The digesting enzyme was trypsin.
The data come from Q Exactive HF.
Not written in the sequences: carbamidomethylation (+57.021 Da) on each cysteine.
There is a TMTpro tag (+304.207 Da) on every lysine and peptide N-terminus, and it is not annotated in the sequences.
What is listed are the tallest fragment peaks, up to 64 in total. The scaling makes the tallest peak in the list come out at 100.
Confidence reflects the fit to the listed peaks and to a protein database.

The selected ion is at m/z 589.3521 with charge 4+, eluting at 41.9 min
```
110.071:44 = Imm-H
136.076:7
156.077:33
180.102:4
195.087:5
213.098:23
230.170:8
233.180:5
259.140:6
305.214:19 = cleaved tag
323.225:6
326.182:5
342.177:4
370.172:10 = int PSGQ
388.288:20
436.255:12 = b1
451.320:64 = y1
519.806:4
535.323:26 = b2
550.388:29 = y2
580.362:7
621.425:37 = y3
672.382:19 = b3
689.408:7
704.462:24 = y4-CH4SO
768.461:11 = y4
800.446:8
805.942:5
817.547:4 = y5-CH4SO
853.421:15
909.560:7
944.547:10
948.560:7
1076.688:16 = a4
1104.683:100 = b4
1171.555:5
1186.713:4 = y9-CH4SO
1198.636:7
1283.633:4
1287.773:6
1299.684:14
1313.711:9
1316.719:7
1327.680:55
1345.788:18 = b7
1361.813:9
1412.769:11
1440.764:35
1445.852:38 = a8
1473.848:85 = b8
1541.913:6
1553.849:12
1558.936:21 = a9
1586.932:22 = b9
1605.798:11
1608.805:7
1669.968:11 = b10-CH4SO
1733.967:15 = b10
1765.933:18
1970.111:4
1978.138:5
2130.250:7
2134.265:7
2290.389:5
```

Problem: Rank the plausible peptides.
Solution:
  MVHKPSGQIM[Oxidation]AVK - 99%